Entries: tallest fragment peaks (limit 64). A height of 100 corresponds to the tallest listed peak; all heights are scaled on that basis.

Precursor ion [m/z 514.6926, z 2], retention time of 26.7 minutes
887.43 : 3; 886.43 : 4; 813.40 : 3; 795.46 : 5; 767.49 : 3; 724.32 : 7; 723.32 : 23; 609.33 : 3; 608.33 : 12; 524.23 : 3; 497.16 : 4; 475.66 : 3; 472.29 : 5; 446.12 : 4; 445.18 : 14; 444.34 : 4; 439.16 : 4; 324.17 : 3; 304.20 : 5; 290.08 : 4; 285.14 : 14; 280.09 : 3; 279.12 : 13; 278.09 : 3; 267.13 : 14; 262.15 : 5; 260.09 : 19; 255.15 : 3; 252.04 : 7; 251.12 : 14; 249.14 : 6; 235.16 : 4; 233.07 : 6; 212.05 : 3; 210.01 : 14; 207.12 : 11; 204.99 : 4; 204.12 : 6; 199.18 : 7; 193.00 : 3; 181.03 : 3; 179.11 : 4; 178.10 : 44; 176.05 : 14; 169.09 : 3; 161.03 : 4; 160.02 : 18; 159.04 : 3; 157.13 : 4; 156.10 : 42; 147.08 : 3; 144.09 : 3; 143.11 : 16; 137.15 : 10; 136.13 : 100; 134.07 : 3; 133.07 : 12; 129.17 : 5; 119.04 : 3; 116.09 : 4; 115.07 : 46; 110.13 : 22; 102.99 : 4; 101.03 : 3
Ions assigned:
mz,ion
156.10,y1 +H
285.14,y2 +E
445.18,y3 +C[Carbamidomethyl]
608.33,y4 +Y
723.32,y5 +D
886.43,y6 +Y
143.11,b2 +AA
267.13,y2-H2O
115.07,a2
278.09,a3
110.13,imm. H
136.13,imm. Y
446.12,y3+i
609.33,y4+i
724.32,y5+i
Call: AAYDYC[Carbamidomethyl]EH (confidence 99%)
Modifications: carbamidomethylation on C6 | Theoretical neutral mass: 1027.3705 Da | Precursor mass error: +0.1 ppm | Cleavages seen: 6 of 7 | Observed mass: 1027.371 Da | Order not fixed by the main ion series: none

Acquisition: Proteins were subjected to digestion with trypsin. Fragmentation | HCD. The fragment scans are low resolution (about ±0.5 m/z).